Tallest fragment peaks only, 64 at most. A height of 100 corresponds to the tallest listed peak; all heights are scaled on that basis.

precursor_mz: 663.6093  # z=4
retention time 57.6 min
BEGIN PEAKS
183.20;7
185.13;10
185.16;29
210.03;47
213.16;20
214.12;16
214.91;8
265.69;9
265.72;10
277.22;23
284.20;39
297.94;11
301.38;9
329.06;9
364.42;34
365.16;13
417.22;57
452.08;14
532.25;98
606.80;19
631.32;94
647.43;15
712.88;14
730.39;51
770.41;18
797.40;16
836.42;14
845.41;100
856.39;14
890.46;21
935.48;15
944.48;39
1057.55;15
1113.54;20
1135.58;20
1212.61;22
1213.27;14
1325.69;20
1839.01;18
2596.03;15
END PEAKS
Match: VALVNYGEDHGKLVVIVDVVDQNR - 90%
Monoisotopic mass: 2650.4079 Da; Precursor error: +0.1 ppm; Explained intensity: 55%; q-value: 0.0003; Measured neutral mass: 2650.408 Da
Peak labels:
417.22: y3
532.25: y4
631.32: y5
730.39: y6
845.41: y7
944.48: y8
1057.55: y9
284.20: b3
185.13: int AL
185.16: int LV-CO
213.16: int LV
214.12: int VN

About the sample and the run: Organism: Arabidopsis thaliana. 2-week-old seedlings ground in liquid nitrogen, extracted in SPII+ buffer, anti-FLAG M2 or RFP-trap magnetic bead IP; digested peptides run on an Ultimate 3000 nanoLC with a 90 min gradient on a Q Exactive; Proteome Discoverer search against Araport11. The sample: strain: Col-0; material: seedlings; time: 2 weeks old. Protease for the digest: trypsin. Precursors were fragmented using HCD; instrument: Q Exactive.